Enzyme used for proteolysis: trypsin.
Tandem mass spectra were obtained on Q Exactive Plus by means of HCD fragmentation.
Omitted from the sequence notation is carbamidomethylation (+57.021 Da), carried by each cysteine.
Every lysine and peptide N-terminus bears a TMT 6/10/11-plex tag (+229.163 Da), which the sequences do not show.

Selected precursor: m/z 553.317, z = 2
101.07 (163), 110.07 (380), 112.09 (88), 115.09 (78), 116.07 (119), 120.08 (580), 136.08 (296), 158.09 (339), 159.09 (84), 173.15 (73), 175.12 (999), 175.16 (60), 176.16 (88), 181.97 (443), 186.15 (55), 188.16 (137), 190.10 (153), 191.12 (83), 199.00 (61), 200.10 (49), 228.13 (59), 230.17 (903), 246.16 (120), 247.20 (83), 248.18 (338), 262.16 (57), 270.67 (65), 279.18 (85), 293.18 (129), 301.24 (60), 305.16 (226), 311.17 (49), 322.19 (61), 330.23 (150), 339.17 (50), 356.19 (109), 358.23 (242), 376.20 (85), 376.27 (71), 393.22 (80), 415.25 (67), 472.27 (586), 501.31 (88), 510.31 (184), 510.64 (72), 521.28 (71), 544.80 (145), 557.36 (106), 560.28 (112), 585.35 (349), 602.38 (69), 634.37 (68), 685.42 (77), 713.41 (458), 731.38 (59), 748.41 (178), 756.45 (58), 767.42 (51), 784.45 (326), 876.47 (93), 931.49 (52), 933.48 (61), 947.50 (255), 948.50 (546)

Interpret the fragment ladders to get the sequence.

For precursor m/z 553.317 and charge 2+: neutral mass 1104.619 Da.

From a start of water plus a proton (19.018), the y ions read from the C-terminal end:
y1 175.12: +156.10 = R
y2 322.19: +147.07 = F
y3 393.22: +71.03 = A
y4 521.28: +128.06 = Q
y5 634.37: +113.09 = L/I
y6 748.41: +114.04 = N
What remains between the final y ion and the whole peptide (MH+)? 357.22 = Q with the terminal +229.16

Starting from a proton (1.007), the b series reads from the N-terminus:
b1 358.23: +357.22 = Q with the terminal +229.16
b2 472.27: +114.04 = N
b3 585.35: +113.08 = L/I
b4 713.41: +128.06 = Q
b5 784.45: +71.04 = A
Final b -> MH+ less water: 303.17 = possibly F + R

QNLQAFR is the matched peptide, and its calculated mass is 1104.624 Da. The steps do not tell L from I, so the letters chosen there are not shown by the ladders.

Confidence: 99%
What each peak is: 175.12 = y1 | 230.17 = intact tag | 472.27 = b2 | 120.08 = F immonium | 713.41 = b4 | 585.35 = b3 | 158.09 = y1-NH3 | 784.45 = b5 | 358.23 = b1 | 305.16 = y2-NH3 | 748.41 = y6 | 101.07 = Q immonium | 330.23 = a1 | 544.80 = precursor-NH3++ | 356.19 = internal NLQ | 557.36 = a3 | 112.09 = R-NH3 immonium | 376.20 = y3-NH3 | 393.22 = y3 | 685.42 = a4 | 521.28 = y4 | 634.37 = y5 | 322.19 = y2 | 228.13 = internal NL | 731.38 = y6-NH3 | 756.45 = a5 | 767.42 = b5-NH3 | 200.10 = internal QA